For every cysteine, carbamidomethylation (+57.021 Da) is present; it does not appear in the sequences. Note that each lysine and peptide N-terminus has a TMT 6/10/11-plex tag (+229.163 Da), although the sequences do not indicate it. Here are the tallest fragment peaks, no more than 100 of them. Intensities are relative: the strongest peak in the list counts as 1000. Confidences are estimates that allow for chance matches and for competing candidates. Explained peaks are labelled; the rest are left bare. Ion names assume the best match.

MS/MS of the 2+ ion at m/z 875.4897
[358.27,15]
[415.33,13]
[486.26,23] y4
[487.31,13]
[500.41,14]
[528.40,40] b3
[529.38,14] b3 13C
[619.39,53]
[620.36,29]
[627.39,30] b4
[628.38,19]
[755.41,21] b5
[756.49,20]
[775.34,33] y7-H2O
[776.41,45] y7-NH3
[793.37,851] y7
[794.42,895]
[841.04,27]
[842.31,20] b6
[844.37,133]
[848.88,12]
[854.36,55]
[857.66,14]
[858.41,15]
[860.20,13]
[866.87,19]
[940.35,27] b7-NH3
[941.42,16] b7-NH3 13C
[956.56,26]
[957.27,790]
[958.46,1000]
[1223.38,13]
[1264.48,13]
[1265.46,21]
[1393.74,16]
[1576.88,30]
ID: QGIVQSDPPIPVDR (very high, 99%)
Elemental formula: C74[13C]4H129N20[15N]O24
Monoisotopic mass: 1748.9624 Da
Share of listed intensity explained: 26%
Cleavages seen: 6 of 13
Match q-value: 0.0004
Organism: Homo sapiens
Residues whose order the peaks leave open: Q1-I3, P8-I10, P11-R14

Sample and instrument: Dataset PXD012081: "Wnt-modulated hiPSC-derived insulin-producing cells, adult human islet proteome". The sample material stems from Homo sapiens. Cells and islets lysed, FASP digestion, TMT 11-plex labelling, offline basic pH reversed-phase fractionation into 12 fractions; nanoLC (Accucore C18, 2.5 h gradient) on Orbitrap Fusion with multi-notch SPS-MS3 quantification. Conditions of this sample: run type: fraction series; material: hiPSC-derived pancreatic endocrine cells and adult pancreatic islets (mixed in TMT pool); extract: basic pH reversed-phase peptide fraction. Digested with trypsin. Fragment spectra were generated by CID and measured on Orbitrap Fusion. Expect fragment mass errors of up to 0.5 m/z.